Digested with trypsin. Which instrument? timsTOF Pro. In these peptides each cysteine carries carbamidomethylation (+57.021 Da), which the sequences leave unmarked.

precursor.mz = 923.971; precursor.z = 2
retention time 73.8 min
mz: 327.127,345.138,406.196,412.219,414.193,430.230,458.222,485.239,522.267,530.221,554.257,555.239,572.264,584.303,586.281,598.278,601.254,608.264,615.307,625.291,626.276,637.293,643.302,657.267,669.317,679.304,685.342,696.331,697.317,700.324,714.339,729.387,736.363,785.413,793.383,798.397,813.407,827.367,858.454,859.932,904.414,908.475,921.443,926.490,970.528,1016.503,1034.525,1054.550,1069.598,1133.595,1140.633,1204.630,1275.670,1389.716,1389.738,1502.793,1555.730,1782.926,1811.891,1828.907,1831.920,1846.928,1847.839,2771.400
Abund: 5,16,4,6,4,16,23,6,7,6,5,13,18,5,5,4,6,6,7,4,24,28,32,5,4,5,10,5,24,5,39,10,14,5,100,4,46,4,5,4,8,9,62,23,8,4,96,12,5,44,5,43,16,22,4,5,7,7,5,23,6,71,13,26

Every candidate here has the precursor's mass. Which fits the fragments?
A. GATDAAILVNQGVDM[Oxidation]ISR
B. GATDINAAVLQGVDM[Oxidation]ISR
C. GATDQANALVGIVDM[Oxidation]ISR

Option B. Matching the b and y ions to the spectrum gives 10 for A, 20 for B and 6 for C.

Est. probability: 0.99
Peaks accounted for: y7 793.383; y9 1034.525; precursor 1846.928; y8 921.443; b9 813.407; y10 1133.595; y11 1204.630; b8 714.339; b7 643.302; y5 637.293; b8-NH3 697.317; b7-NH3 626.276; b10 926.490; b5 458.222; y13 1389.716; b6 572.264; y12 1275.670; a5 430.230; b4 345.138; y6 736.363; b6-NH3 555.239; b11 1054.550; y7-CH4SO 729.387; b10-H2O 908.475; y8-NH3 904.414; y9-CH4SO 970.528; a7 615.307; y4 522.267; y10-CH4SO 1069.598; y14 1502.793; a9 785.413; b8-H2O 696.331; y11-CH4SO 1140.633; b4-H2O 327.127; b6-H2O 554.257; b7-H2O 625.291; y16²⁺ 859.932; int(DINA) 414.193